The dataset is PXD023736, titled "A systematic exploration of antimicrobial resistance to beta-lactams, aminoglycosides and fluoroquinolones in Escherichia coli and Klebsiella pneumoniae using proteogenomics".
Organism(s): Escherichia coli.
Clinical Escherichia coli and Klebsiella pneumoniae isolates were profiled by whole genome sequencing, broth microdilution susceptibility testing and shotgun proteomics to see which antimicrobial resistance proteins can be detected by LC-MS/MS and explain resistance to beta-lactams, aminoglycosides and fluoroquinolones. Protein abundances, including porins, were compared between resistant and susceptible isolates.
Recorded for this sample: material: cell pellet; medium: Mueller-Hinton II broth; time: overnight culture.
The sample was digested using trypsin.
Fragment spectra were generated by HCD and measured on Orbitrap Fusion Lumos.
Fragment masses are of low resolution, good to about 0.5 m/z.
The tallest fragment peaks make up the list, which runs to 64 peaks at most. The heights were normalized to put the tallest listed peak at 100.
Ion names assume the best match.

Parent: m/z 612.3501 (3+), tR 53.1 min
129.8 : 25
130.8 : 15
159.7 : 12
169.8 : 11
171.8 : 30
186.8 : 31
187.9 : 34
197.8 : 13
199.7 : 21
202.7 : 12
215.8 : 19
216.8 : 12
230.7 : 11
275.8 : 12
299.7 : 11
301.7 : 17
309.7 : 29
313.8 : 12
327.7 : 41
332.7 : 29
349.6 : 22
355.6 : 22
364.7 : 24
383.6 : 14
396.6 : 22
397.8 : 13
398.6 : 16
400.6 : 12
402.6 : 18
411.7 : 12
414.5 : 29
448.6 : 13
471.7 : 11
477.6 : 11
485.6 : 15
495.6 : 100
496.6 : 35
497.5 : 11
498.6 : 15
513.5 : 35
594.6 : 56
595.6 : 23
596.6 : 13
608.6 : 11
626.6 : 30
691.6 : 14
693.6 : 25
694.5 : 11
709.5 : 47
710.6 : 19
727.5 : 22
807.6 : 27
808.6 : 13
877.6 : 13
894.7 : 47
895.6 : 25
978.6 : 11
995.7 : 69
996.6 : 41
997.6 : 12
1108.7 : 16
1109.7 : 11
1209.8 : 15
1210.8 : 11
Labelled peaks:
y4 495.6
y5 +V 594.6
y6 +V 693.6
y7 +N 807.6
y8 +S 894.7
y9 +T 995.7
y9 2+ 498.6
y10 +I 1108.7
y11 +T 1209.8
b4 414.5
b5 +V 513.5
b6 +L 626.6
b7 +T 727.5
b9 2+ +IT 471.7
y4-H2O 477.6
b6-H2O 608.6
b7-H2O 709.5
y4 iso1 496.6
y5 iso1 595.6
y6 iso1 694.5
b7-H2O iso1 710.6
y7 iso1 808.6
y8 iso1 895.6
y9 iso1 996.6
y10 iso1 1109.7
y11 iso1 1210.8
Proposed peptide: PTQSVLTITSNVVYGKK 99%
Elemental formula: C82H139N21O26; Explained intensity: 53%; Protein: Formate acetyltransferase 1 (pflB, P09373); Location: 600-616; Protein's organism: Escherichia coli